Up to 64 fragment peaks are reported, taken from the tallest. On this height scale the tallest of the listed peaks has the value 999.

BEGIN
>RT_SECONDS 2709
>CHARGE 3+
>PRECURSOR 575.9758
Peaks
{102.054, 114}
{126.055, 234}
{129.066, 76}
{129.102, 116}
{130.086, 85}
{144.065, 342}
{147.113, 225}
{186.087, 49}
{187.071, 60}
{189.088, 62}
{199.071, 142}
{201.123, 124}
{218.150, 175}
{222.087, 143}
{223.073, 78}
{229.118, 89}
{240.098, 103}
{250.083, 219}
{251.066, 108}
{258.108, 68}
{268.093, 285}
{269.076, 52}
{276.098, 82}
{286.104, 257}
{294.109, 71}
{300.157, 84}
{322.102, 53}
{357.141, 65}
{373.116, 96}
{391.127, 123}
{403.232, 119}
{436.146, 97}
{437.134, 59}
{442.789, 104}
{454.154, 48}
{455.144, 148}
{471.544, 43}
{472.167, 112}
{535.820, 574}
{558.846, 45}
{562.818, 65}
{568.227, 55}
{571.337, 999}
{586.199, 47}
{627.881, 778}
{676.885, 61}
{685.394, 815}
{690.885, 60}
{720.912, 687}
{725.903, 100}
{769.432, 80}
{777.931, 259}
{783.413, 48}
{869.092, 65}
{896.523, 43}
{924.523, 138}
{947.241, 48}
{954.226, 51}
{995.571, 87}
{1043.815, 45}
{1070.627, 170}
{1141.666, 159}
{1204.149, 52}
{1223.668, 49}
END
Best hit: [+42.0106]-ENADLAGELRVLGQAK (confidence 99%)
PTMs: acetylation on the N-terminus
Molecular formula: C73H124N22O26
Calculated monoisotopic mass: 1724.9057 Da
Error: -0.1 ppm
Matched intensity: 74%
From protein: Myosin-11 (MYH11, P35749)
Neutral mass: 1724.906 Da
Matched peaks: 102.054 = imm E, 129.066 = internal AG, 129.102 = y1-H2O+, 130.086 = y1-NH3+, 144.065 = a1+, 147.113 = y1+, 186.087 = internal NA, 187.071 = internal AD, 201.123 = y2-NH3+, 218.150 = y2+, 229.118 = internal DL, 258.108 = a2+, 268.093 = b2-H2O+, 269.076 = b2-NH3+, 286.104 = b2+, 300.157 = internal ADL, 357.141 = b3+, 403.232 = y4+, 442.789 = y8++, 454.154 = b4-H2O+, 455.144 = b4-NH3+, 472.167 = b4+, 535.820 = y10++, 562.818 = y11-NH3++, 568.227 = b5-NH3+, 571.337 = y11++, 627.881 = y12++, 676.885 = y13-NH3++, 685.394 = y13++, 720.912 = y14++, 769.432 = y15-NH3++, 777.931 = y15++, 1070.627 = y10+, 1141.666 = y11+

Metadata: The sample is from Homo sapiens. The digestion used trypsin. Fragmentation method: HCD.